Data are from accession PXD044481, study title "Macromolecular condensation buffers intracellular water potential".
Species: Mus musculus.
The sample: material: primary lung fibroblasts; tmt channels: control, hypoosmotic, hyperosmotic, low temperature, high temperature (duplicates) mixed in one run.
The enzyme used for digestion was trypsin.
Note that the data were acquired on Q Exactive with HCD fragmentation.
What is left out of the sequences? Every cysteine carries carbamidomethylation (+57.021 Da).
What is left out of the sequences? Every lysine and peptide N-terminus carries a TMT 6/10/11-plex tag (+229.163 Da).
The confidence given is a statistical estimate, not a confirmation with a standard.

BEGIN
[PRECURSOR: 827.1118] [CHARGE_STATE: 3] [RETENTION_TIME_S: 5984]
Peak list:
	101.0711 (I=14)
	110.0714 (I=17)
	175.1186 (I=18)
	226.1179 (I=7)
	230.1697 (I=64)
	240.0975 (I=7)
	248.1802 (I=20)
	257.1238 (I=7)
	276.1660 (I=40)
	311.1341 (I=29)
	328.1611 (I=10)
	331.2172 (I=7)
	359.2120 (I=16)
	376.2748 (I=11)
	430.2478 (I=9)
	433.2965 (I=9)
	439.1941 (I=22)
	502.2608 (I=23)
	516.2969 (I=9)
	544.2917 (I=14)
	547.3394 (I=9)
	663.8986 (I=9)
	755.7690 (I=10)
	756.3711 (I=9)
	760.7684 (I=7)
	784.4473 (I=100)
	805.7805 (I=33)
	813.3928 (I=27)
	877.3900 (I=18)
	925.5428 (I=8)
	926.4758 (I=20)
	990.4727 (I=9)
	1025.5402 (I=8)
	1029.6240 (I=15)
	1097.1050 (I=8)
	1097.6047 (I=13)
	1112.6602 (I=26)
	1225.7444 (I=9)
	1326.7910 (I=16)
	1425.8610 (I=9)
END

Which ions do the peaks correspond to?
175.1186 = y_1 +R; 276.1660 = y_2 +T; 502.2608 = y_4 +PE; 1029.6240 = y_7 +GLK; 1025.5402 = y_16++; 359.2120 = b_1 +E; 430.2478 = b_2 +A; 544.2917 = b_3 +N; 877.3900 = b_6 +M(ox)EG; 990.4727 = b_7 +I; 1112.6602 = y_8-CH4SO; 1225.7444 = y_9-CH4SO; 1326.7910 = y_10-CH4SO; 1425.8610 = y_11-CH4SO; 756.3711 = b_5-CH4SO; 813.3928 = b_6-CH4SO; 926.4758 = b_7-CH4SO; 331.2172 = a_1; 516.2969 = a_3; 805.7805 = p-CH4SO+++; 230.1697 = cleaved tag

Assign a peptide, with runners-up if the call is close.
EANM(ox)EGIVTIM(ox)GLKPETR (confidence 99%)